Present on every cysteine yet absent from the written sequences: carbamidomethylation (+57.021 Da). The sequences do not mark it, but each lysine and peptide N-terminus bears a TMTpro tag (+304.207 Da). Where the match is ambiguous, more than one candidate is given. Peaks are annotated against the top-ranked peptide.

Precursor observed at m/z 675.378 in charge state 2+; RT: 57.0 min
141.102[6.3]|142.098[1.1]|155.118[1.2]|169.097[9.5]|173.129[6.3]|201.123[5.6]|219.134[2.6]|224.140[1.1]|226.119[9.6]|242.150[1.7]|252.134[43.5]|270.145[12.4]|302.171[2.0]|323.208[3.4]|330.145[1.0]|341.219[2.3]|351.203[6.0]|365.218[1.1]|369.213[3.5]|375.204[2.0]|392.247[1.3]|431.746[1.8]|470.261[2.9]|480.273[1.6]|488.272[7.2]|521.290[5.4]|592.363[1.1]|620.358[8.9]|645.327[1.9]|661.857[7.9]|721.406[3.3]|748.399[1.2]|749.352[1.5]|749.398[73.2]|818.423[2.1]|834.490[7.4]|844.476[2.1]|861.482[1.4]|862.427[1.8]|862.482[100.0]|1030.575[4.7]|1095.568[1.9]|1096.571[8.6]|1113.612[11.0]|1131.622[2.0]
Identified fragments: [(219.134, "y2 +VT"), (488.272, "y5 +PAT"), (392.247, "b1 +S"), (521.290, "b2 +E"), (620.358, "b3 +V"), (749.398, "b4 +E"), (862.482, "b5 +I"), (1030.575, "b7 +PA"), (1131.622, "b8 +T"), (201.123, "y2-H2O"), (302.171, "y3-H2O"), (470.261, "y5-H2O"), (844.476, "b5-H2O"), (1113.612, "b8-H2O"), (592.363, "a3"), (721.406, "a4"), (834.490, "a5"), (141.102, "PA-CO internal"), (169.097, "PA internal"), (252.134, "PAT-H2O internal"), (270.145, "PAT internal"), (369.213, "PATV internal")]
Putative peptide: SEVEIPATVT [secure, 99%]
Mods: only the fixed ones | Formula: C53[13C]7H101N11[15N]2O21 | Matched intensity: 82% | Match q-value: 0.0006 | From protein: Beta-adducin (Add2, Q9QYB8) | Position in protein: 396-405 | Species: Mus musculus | Cleavage: one end was not made by the enzyme | Residues whose order the peaks leave open: P6-A7, V9-T10

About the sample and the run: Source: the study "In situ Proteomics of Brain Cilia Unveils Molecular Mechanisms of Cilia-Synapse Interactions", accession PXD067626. The sample analysed here came from Mus musculus. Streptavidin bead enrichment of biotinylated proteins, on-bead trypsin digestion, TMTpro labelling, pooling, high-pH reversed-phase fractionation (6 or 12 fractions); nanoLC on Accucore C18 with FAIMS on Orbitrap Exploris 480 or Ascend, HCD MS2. The sample: extract: streptavidin-enriched biotinylated proteins; fraction: fraction 2. Enzymatic digestion was performed using trypsin. MS/MS fragmentation: HCD.